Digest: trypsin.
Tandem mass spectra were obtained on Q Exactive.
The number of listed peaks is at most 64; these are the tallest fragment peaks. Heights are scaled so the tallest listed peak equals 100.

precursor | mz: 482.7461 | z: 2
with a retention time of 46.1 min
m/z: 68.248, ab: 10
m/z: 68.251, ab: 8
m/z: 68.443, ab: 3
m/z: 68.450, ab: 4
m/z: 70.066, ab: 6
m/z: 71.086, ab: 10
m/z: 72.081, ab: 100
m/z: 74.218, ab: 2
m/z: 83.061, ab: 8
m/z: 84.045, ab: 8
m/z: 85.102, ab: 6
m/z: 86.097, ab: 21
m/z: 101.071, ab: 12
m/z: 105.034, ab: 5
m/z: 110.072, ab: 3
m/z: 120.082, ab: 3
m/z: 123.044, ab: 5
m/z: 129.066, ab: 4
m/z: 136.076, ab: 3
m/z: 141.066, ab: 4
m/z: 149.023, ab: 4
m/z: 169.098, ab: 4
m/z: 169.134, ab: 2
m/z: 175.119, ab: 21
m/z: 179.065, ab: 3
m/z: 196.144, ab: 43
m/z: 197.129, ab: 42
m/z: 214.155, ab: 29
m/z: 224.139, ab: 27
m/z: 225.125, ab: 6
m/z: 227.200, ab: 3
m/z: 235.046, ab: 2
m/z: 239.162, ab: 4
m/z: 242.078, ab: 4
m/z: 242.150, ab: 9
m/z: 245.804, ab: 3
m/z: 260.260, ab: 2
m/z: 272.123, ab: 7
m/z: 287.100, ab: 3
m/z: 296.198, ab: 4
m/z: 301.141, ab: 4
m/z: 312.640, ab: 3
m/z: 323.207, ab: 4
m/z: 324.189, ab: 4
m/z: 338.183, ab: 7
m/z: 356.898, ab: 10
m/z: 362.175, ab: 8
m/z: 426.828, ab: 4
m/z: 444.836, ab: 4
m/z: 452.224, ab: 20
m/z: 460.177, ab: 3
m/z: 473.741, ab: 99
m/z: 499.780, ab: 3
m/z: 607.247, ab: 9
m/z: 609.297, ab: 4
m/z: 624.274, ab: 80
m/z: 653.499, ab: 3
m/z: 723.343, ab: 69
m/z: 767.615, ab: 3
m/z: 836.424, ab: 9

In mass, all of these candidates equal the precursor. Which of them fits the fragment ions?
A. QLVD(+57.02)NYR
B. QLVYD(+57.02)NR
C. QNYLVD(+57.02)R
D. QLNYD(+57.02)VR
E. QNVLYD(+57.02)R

The answer is A. Ion matches (b and y): 9 for A, 7 for B, 2 for C, 6 for D and 2 for E.

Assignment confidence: good
Fragment annotation: imm. V 72.081, precursor-H2O²⁺ 473.741, y(4) 624.274, y(5) 723.343, a(2) 214.155, b(2)-H2O 224.139, y(1) 175.119, imm. L/I 86.097, y(3) 452.224, a(1) 101.071, b(2) 242.150, y(4)-NH3 607.247, y(6) 836.424, y(5)²⁺ 362.175, imm. Q-NH3 84.045, int VD(+57.02) 272.123, y(2) 338.183, b(2)-NH3 225.125, b(3)-H2O 323.207, b(3)-NH3 324.189, b(5)-H2O 609.297, imm. Y 136.076, int D(+57.02)N 287.100, y(4)²⁺ 312.640